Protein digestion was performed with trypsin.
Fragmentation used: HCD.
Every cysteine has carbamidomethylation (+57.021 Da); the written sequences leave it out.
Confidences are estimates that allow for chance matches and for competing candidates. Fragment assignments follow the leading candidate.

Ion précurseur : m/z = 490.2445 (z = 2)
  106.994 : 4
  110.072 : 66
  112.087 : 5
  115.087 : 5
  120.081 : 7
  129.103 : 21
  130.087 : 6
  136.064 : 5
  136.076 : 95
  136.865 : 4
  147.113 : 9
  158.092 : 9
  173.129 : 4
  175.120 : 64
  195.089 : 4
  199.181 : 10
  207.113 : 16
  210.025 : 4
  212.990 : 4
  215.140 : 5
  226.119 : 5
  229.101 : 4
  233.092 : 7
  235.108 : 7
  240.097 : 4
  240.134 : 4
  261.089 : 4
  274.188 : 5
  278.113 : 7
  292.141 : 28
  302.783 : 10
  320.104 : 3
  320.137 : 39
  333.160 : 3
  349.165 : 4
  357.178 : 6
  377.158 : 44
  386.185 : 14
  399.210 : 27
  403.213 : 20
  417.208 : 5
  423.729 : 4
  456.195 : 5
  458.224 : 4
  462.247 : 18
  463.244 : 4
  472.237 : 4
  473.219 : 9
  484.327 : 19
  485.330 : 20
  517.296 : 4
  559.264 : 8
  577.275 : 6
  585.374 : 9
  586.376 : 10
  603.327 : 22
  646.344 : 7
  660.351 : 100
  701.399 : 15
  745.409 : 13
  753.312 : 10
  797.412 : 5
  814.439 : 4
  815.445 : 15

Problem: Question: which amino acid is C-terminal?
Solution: Arginine [R].

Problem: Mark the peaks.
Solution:
175.120,y1 +R
403.213,y3 +PM
603.327,y5 +IS
660.351,y6 +G
797.412,y7 +H
399.210,y7++
320.137,b3 +[Gln->pyro-Glu]-QAH
377.158,b4 +G
577.275,b6 +IS
158.092,y1-NH3
386.185,y3-NH3
472.237,b5-H2O
473.219,b5-NH3
559.264,b6-H2O
292.141,a3
349.165,a4
195.089,int(HG)
229.101,int(PM)
110.072,H immonium
112.087,R-NH3 immonium

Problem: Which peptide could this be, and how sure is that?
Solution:
1. [Gln->pyro-Glu]-QAHGISPMR - 0.99

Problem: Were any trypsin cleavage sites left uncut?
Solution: None were missed.

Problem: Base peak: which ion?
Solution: m/z 660.351: y6, the last 6 residues (GISPMR), charge 1+.

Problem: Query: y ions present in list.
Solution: y1, y3, y5, y6 and y7.

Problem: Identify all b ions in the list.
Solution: b3, b4 and b6.